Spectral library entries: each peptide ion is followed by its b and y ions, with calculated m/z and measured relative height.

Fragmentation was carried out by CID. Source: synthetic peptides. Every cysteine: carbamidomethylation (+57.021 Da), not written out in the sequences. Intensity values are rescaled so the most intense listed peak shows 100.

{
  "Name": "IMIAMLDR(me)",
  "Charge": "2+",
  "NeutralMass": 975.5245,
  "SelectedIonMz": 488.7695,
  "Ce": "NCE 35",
  "mass_to_charge": [189.1346, 245.1318, 304.1616, 358.2159, 366.7073, 417.2456, 429.2530, 432.2275, 548.2861, 560.2935, 619.3232, 673.3776, 732.4073, 788.4045, 863.4478],
  "y": [1, 40, 7, 15, 10, 15, 13, 2, 23, 9, 44, 5, 100, 2, 5],
  "ann": ["y1", "b2", "y2", "b3", "y6²⁺", "y3", "b4", "y7²⁺", "y4", "b5", "y5", "b6", "y6", "b7", "y7"]
}

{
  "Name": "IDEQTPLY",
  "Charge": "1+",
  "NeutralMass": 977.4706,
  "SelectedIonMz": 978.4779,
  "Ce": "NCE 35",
  "mass_to_charge": [295.1652, 358.1609, 392.2180, 486.2195, 493.2657, 587.2672, 621.3243, 684.3199, 750.3668, 797.4039],
  "y": [3, 2, 52, 4, 23, 100, 5, 7, 4, 61],
  "ann": ["y2", "b3", "y3", "b4", "y4", "b5", "y5", "b6", "y6", "b7"]
}

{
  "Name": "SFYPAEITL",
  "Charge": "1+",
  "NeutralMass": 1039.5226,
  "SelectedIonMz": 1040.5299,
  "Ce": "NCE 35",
  "mass_to_charge": [566.2609, 643.3661, 695.3035, 806.4294, 808.3876, 909.4352],
  "y": [6, 84, 34, 34, 100, 44],
  "ann": ["b5", "y6", "b6", "y7", "b7", "b8"]
}

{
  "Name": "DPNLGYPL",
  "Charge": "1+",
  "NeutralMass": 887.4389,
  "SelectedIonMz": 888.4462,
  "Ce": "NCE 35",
  "mass_to_charge": [440.2140, 449.2395, 497.2354, 562.3235, 660.2988, 676.3665, 757.3515],
  "y": [3, 2, 4, 1, 100, 1, 4],
  "ann": ["b4", "y4", "b5", "y5", "b6", "y6", "b7"]
}

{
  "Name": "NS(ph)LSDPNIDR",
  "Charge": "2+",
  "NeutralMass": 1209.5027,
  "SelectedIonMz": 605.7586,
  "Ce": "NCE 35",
  "mass_to_charge": [175.1190, 282.0486, 290.1459, 307.6665, 395.1326, 403.2299, 408.6960, 465.2380, 482.1646, 517.2729, 548.7372, 597.1916, 614.3256, 729.3526, 808.2873, 816.3846, 921.3713, 929.4687, 1036.3983],
  "y": [6, 5, 14, 1, 3, 5, 1, 6, 13, 4, 43, 82, 100, 41, 3, 64, 7, 10, 6],
  "ann": ["y1", "b2", "y2", "y5²⁺", "b3", "y3", "y7²⁺", "y8²⁺", "b4", "y4", "y9²⁺", "b5", "y5", "y6", "b7", "y7", "b8", "y8", "b9"]
}

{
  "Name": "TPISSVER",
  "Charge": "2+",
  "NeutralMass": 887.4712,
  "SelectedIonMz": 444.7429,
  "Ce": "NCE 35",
  "mass_to_charge": [175.1190, 199.1077, 304.1616, 312.1918, 345.6927, 394.2191, 399.2238, 403.2299, 486.2558, 490.2620, 577.2940, 690.3781, 714.3668, 787.4308],
  "y": [4, 16, 4, 23, 13, 94, 8, 6, 1, 32, 100, 56, 3, 5],
  "ann": ["y1", "b2", "y2", "b3", "y6²⁺", "y7²⁺", "b4", "y3", "b5", "y4", "y5", "y6", "b7", "y7"]
}

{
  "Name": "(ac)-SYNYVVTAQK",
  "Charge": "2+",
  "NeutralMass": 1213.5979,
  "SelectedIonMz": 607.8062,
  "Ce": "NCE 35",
  "mass_to_charge": [275.1714, 293.1132, 323.2001, 346.2085, 407.1561, 447.2562, 461.7533, 543.2849, 546.3246, 570.2195, 645.3930, 669.2878, 768.3563, 808.4564, 869.4039, 922.4993, 940.4411, 1068.4996, 1085.5626],
  "y": [12, 1, 1, 18, 13, 100, 4, 39, 61, 70, 74, 52, 76, 22, 19, 24, 6, 5, 2],
  "ann": ["y2", "b2", "y6²⁺", "y3", "b3", "y4", "y8²⁺", "y9²⁺", "y5", "b4", "y6", "b5", "b6", "y7", "b7", "y8", "b8", "b9", "y9"]
}

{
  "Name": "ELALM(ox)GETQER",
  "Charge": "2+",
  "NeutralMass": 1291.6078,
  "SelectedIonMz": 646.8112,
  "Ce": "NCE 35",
  "mass_to_charge": [243.1339, 304.1616, 314.1711, 427.2551, 432.2201, 433.6873, 490.2293, 525.7479, 533.2678, 574.2905, 582.2899, 631.3120, 662.3104, 719.3318, 760.3546, 861.4022, 866.3672, 979.4513, 989.4608, 1050.4884, 1118.5034],
  "y": [3, 7, 6, 3, 10, 10, 26, 29, 28, 9, 2, 3, 8, 100, 5, 3, 56, 16, 2, 13, 3],
  "ann": ["b2", "y2", "b3", "b4", "y3", "y7²⁺", "y8²⁺", "y9²⁺", "y4", "b5", "y10²⁺", "b6", "y5", "y6", "b7", "b8", "y7", "y8", "b9", "y9", "b10"]
}

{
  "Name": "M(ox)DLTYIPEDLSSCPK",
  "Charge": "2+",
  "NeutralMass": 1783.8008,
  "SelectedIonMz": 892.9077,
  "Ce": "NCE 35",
  "mass_to_charge": [376.1537, 477.2014, 491.2282, 578.2603, 640.2647, 691.3444, 753.3488, 761.8765, 806.3713, 850.4015, 1032.4667, 1145.5507, 1207.5552, 1308.6140, 1409.6617],
  "y": [3, 4, 2, 3, 7, 2, 37, 1, 2, 2, 100, 21, 1, 10, 8],
  "ann": ["b3", "b4", "y4", "y5", "b5", "y6", "b6", "y13²⁺", "y7", "b7", "y9", "y10", "b10", "y11", "y12"]
}

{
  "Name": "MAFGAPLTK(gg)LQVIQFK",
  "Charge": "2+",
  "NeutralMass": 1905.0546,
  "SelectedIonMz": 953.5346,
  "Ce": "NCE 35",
  "mass_to_charge": [294.1812, 350.1533, 407.1747, 422.2398, 478.2119, 516.2708, 535.3239, 572.8128, 575.2646, 609.8639, 634.3923, 636.8421, 686.3763, 688.3487, 714.9323, 742.9183, 750.4509, 762.4509, 778.9616, 789.3964, 806.9476, 852.4958, 875.5349, 880.4818, 888.0143, 1031.5343, 1117.6729, 1144.6183, 1218.7205, 1272.6769, 1331.8046, 1371.7454, 1428.8573, 1484.8293, 1499.8944, 1556.9159, 1612.8879, 1759.9564],
  "y": [6, 1, 2, 10, 10, 1, 18, 1, 2, 6, 11, 2, 2, 7, 91, 2, 9, 16, 15, 3, 5, 45, 23, 6, 10, 10, 14, 7, 22, 6, 3, 9, 100, 14, 4, 3, 7, 1],
  "ann": ["y2", "b3", "b4", "y3", "b5", "b9²⁺", "y4", "b10²⁺", "b6", "y9²⁺", "y5", "b11²⁺", "b12²⁺", "b7", "y11²⁺", "b13²⁺", "y12²⁺", "y6", "y13²⁺", "b8", "b14²⁺", "y14²⁺", "y7", "b15²⁺", "y15²⁺", "b9", "y8", "b10", "y9", "b11", "y10", "b12", "y11", "b13", "y12", "y13", "b14", "b15"]
}

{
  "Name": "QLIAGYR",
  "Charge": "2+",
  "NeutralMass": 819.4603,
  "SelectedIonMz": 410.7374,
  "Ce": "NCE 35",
  "mass_to_charge": [175.1190, 242.1499, 290.1661, 338.1823, 355.2340, 395.2037, 426.2711, 466.2408, 579.3250, 692.4090],
  "y": [8, 12, 27, 100, 9, 77, 2, 95, 28, 1],
  "ann": ["y1", "b2", "y5²⁺", "y2", "b3", "y3", "b4", "y4", "y5", "y6"]
}

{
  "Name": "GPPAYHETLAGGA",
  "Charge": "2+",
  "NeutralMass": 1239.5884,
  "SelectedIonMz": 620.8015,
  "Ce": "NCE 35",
  "mass_to_charge": [204.0979, 252.1343, 275.1350, 312.1505, 323.1714, 388.2191, 427.1956, 459.7194, 483.7376, 486.2347, 489.2667, 495.2380, 519.2562, 543.7643, 547.7669, 576.2776, 592.2908, 752.3362, 755.3682, 853.3839, 918.4316, 966.4680, 989.4687, 1037.5051, 1086.5215, 1094.5265],
  "y": [14, 1, 21, 2, 7, 13, 1, 4, 6, 18, 13, 4, 64, 22, 80, 100, 23, 16, 21, 23, 16, 78, 8, 100, 48, 10],
  "ann": ["y3", "b3", "y4", "b6²⁺", "b4", "y5", "b8²⁺", "y9²⁺", "b9²⁺", "b5", "y6", "y10²⁺", "b10²⁺", "y11²⁺", "b11²⁺", "b12²⁺", "y12²⁺", "b7", "y8", "b8", "y9", "b9", "y10", "b10", "y11", "b11"]
}

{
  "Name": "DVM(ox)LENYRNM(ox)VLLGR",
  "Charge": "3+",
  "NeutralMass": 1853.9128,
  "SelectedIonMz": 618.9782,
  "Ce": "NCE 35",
  "mass_to_charge": [215.1026, 232.1404, 345.2245, 362.1380, 458.3085, 475.2221, 487.7818, 519.2397, 557.3770, 569.3135, 576.2611, 604.2647, 626.3350, 649.7788, 690.8563, 699.3130, 704.4124, 718.3076, 747.3983, 755.8550, 812.3971, 818.4553, 820.9160, 840.9078, 881.3710, 1037.4720],
  "y": [5, 2, 5, 19, 16, 9, 18, 5, 9, 22, 4, 13, 12, 13, 57, 10, 1, 3, 69, 2, 12, 4, 100, 1, 4, 1],
  "ann": ["b2", "y2", "y3", "b3", "y4", "b4", "y8²⁺", "b8²⁺", "y5", "y9²⁺", "b9²⁺", "b5", "y10²⁺", "b10²⁺", "y11²⁺", "b11²⁺", "y6", "b6", "y12²⁺", "b12²⁺", "b13²⁺", "y7", "y13²⁺", "b14²⁺", "b7", "b8"]
}